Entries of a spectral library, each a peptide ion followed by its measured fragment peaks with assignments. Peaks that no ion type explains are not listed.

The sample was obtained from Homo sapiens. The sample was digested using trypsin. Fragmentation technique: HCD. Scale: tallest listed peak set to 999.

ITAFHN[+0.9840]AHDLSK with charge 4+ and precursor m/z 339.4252
110.072 675 imm H
120.081 795 imm F
129.103 460 y1-H2O
130.087 239 y1-NH3
145.098 999 internal-TA-CO
147.113 336 y1
173.093 389 internal-TA
187.144 69 a2
201.124 77 internal-LS
216.135 161 y2-H2O
234.146 421 y2
253.095 325 internal-HN[+0.9840]
257.141 235 internal-FH-CO
285.135 541 internal-FH
300.162 332 y5 2+
308.152 156 y8 3+
324.130 240 internal-HN[+0.9840]A
335.679 206 y6 2+
347.229 216 y3
356.173 70 internal-AFH
357.174 272 y9 3+
380.855 70 y10 3+
393.194 162 y7 2+
400.164 77 internal-FHN[+0.9840]
414.535 78 y11 3+
439.158 168 internal-N[+0.9840]AHD
452.717 140 y8-H2O 2+
453.216 181 y8-NH3 2+
461.724 714 y8 2+
462.256 278 y4
526.248 74 y9-H2O 2+
535.259 242 y9 2+
535.762 258 y9 2+ isotope
570.779 148 y10 2+
599.316 143 y5
670.352 331 y6
767.371 64 y7-H2O
785.382 720 y7
Estimated confidence: near certain, 99%

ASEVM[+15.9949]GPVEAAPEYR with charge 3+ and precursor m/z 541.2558
102.055 325 imm E
112.087 83 imm R-NH3
127.086 78 internal-GP-CO
131.082 72 a2
136.076 475 imm Y
141.066 105 b2-H2O
141.102 84 internal-AP-CO
155.082 124 internal-GP
158.093 166 y1-NH3
159.076 135 b2
169.097 38 internal-AP
169.134 222 internal-PV-CO
175.119 519 y1
197.128 69 internal-PV
199.108 117 internal-PE-CO
201.124 424 internal-EV-CO
205.064 78 internal-M[+15.9949]G
217.082 62 internal-SE
227.102 217 internal-PE
229.118 82 internal-EV
270.108 113 b3-H2O
282.642 368 y4 2+
288.119 64 b3
298.138 65 internal-APE
316.151 37 internal-SEV
321.156 149 y2-NH3
338.182 716 y2
467.226 190 y3
527.243 81 b6-CH4SO
547.251 175 y4-NH3
564.277 999 y4
573.230 37 b6-H2O
591.246 106 b6
635.314 227 y5
706.349 301 y6
769.361 59 b8-H2O
835.391 180 y7
934.455 55 y8
Estimated confidence: near certain, 99%